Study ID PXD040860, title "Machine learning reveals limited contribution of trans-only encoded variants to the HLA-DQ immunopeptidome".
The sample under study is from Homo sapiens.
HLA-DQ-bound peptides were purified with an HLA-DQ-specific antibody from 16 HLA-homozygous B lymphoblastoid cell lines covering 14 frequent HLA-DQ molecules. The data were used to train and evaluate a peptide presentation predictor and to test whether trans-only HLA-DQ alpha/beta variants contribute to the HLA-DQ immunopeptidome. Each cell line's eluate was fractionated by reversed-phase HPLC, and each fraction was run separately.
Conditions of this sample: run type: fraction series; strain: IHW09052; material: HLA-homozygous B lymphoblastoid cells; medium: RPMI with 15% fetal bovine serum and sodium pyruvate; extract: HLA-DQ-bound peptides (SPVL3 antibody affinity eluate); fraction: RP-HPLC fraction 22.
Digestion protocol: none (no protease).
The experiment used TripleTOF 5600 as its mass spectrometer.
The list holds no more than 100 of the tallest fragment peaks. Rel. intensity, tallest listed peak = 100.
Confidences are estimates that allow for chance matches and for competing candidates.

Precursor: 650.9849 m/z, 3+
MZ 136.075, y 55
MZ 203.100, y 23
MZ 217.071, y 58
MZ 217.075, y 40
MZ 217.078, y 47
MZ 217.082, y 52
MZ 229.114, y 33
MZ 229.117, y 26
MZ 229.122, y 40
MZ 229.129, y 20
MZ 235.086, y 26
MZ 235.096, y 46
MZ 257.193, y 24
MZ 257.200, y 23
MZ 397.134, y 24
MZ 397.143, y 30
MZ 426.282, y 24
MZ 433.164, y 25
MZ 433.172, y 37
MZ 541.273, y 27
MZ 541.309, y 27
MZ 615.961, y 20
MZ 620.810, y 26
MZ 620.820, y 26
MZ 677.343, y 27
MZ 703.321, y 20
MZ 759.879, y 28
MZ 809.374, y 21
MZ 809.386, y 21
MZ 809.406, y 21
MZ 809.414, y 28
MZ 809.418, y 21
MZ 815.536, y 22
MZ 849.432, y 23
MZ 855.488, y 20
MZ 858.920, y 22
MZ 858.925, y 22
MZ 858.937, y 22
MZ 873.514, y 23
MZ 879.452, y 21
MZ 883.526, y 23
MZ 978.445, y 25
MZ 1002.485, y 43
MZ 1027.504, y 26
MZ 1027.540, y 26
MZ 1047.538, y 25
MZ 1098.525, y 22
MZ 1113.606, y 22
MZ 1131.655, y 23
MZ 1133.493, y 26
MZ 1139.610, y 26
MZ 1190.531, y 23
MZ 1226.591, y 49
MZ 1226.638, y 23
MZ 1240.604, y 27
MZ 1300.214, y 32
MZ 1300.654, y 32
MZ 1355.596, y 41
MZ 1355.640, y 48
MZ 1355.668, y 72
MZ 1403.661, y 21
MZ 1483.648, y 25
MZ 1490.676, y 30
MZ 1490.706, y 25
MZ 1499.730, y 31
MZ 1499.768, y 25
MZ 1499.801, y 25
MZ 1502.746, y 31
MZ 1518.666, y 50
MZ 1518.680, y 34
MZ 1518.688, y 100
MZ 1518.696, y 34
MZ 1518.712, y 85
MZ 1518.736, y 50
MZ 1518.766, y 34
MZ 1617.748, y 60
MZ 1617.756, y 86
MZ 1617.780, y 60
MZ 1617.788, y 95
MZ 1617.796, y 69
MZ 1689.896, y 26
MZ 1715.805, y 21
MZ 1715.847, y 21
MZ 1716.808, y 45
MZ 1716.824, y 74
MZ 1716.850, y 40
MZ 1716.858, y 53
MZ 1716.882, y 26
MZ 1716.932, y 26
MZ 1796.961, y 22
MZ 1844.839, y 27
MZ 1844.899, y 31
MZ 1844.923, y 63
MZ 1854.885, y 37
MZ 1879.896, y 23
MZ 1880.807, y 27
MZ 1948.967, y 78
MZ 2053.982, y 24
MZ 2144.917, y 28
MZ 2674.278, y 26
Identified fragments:
235.10 y2
541.31 b5
855.49 b7
1027.50 b9
1226.64 b12
1355.67 b13
1518.71 b14
759.88 b14 2+
1617.79 b15
809.41 b15 2+
1716.86 b16
858.94 b16 2+
217.08 y2-H2O
541.27 b10-NH3 2+
136.08 immonium Y
Proposed peptides:
* DPSKIKWGDAGAEYVVES, 0.90
PTMs: none; Backbone bonds with an ion: 8 of 17; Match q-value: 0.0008; Neutral mass: 1949.933 Da; Residues the ladder does not order: D1-I5, K6-W7, G8-D9, A10-A12, E17-S18